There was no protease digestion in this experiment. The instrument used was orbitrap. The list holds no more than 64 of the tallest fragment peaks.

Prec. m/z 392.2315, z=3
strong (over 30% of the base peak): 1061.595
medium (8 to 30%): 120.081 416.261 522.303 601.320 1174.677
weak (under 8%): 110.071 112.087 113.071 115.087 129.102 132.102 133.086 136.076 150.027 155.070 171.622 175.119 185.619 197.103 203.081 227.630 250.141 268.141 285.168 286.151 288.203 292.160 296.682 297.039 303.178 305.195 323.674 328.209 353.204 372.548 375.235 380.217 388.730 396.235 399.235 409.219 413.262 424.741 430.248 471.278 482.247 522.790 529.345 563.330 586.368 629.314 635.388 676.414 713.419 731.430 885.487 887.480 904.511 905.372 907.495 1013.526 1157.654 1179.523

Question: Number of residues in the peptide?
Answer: The peptide is 9 residues long.

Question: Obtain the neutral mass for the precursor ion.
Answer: Evaluating 3 × (m/z − 1.00728) gives 1173.673 Da.

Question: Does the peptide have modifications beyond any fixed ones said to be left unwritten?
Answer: Modifications to report: none.

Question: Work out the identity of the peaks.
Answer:
y(1) +L	132.10
y(2) +R	288.20
y(3) +Q	416.26
y(4) +I	529.35
y(5) +F	676.41
b(3)^2+ +GRR	185.62
b(4)^2+ +E	250.14
b(5)^2+ +F	323.67
b(6)^2+ +I	380.22
b(7) +Q	887.48
y(3)-NH3	399.24
b(2)-NH3	197.10
b(3)-NH3	353.20
b(4)-NH3	482.25
b(5)-NH3	629.31
prec	1174.68
imm(R-NH3)	112.09
imm(F)	120.08

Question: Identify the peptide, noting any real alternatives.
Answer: GRREFIQRL (prob. 0.99)
Further peaks fit a co-eluting peptide: QRKQIFSRL (3+), giving b(2) 285.17, y(3) 375.24, b(3) 413.26, y(4) 522.30, y(5) 635.39